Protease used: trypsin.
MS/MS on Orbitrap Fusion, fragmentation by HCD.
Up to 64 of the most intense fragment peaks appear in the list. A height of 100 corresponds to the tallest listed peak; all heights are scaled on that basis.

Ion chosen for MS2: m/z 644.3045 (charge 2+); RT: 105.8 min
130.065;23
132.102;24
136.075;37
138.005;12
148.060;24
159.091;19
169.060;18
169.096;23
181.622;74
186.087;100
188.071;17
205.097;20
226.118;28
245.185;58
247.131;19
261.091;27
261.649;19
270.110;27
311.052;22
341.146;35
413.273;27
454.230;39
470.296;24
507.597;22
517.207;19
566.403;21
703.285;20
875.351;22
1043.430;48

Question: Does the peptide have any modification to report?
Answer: No.

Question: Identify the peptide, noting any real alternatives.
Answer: GQMEAWDGPALL
Confidence: confident

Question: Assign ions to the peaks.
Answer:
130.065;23 ?
132.102;24 y1
136.075;37 ?
138.005;12 ?
148.060;24 ?
159.091;19 Imm-W
169.060;18 b2-17
169.096;23 internal PA
181.622;74 ?
186.087;100 b2
188.071;17 ?
205.097;20 ?
226.118;28 internal GPA
245.185;58 y2
247.131;19 ?
261.091;27 internal ME
261.649;19 ?
270.110;27 internal DGP
311.052;22 ?
341.146;35 internal DGPA
413.273;27 y4
454.230;39 ?
470.296;24 y5
507.597;22 ?
517.207;19 b5
566.403;21 ?
703.285;20 b6
875.351;22 ?
1043.430;48 b10

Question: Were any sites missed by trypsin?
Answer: Missed cleavages: none.

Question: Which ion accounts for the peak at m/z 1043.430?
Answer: The peak at m/z 1043.430 comes from b10, that is, the first 10 residues (GQMEAWDGPA), charge 1+.

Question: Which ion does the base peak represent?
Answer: m/z 186.087: b2, the first 2 residues (GQ), charge 1+.